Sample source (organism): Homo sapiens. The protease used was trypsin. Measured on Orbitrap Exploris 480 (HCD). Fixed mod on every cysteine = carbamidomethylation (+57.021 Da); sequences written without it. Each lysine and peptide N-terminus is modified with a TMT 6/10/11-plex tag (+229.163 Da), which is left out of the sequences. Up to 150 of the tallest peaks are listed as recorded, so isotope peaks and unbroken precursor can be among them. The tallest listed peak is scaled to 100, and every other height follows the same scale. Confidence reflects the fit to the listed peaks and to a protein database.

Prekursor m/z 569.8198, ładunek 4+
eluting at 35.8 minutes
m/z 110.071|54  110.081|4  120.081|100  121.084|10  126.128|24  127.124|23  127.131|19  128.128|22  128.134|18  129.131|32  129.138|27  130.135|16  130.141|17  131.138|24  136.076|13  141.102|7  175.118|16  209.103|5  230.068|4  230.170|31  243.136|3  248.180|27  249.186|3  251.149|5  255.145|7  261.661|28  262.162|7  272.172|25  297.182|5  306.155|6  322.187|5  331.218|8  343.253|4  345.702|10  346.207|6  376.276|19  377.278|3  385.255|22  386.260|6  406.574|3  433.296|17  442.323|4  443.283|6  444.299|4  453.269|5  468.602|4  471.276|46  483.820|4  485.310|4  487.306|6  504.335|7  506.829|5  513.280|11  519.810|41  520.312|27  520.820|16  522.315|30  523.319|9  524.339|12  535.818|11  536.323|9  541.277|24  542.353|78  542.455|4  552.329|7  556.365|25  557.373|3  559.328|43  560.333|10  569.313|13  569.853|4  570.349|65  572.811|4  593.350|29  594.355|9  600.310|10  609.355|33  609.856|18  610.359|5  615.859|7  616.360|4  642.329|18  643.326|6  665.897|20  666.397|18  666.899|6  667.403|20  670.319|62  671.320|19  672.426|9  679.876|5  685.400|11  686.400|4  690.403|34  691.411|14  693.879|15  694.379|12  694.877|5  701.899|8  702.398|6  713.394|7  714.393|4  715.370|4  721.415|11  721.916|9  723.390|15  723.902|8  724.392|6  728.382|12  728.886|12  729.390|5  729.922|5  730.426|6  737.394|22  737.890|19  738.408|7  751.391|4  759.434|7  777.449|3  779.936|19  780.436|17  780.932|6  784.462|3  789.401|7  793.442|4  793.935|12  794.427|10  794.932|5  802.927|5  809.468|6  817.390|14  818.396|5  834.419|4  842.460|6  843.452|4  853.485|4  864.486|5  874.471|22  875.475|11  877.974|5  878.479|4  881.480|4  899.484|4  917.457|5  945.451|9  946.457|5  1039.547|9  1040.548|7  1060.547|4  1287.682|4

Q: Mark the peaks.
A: [(110.071, "immonium H"), (126.128, "reporter ion"), (127.124, "reporter ion"), (127.131, "reporter ion"), (128.128, "reporter ion"), (128.134, "reporter ion"), (129.131, "reporter ion"), (129.138, "reporter ion"), (130.135, "reporter ion"), (130.141, "reporter ion"), (131.138, "reporter ion"), (175.118, "y1"), (230.170, "tag ion"), (255.145, "y2-NH3"), (261.661, "y4++"), (262.162, "y4++ iso1"), (272.172, "y2"), (297.182, "y5++"), (306.155, "PAH internal"), (322.187, "AHL internal"), (331.218, "b1"), (345.702, "y6++"), (346.207, "y6++ iso1"), (385.255, "y3"), (386.260, "y3 iso1"), (444.299, "b2"), (513.280, "NRLE internal"), (522.315, "y4"), (523.319, "y4 iso1"), (559.328, "b3"), (560.333, "b3 iso1"), (572.811, "b8++"), (593.350, "y5"), (594.355, "y5 iso1"), (690.403, "y6"), (691.411, "y6 iso1"), (693.879, "b10++"), (694.379, "b10++ iso1"), (694.877, "b10++ iso2"), (701.899, "y12++"), (702.398, "y12++ iso1"), (728.382, "b11-H2O++"), (728.886, "b11-H2O++ iso1"), (729.390, "b11-H2O++ iso2"), (737.394, "b11++"), (737.890, "b11++ iso1"), (793.935, "b12++"), (802.927, "y14++"), (842.460, "b13++"), (874.471, "b6"), (875.475, "b6 iso1"), (877.974, "b14++"), (878.479, "b14++ iso1")]

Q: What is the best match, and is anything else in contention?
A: {"TLDISN[Deamidated]NRLESLPAHLPR": "almost certain"}

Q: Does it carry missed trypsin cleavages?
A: Missed sites: 1, after R8.

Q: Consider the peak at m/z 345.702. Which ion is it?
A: Ion: y6++. m/z: 345.702. Corresponds to the last 6 residues (PAHLPR), charge 2+.

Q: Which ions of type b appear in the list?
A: b1, b2, b3, b6, b8, b10, b11, b12, b13 and b14.

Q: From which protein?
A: Oligodendrocyte-myelin glycoprotein (OMG, P23515), residues 82 to 99.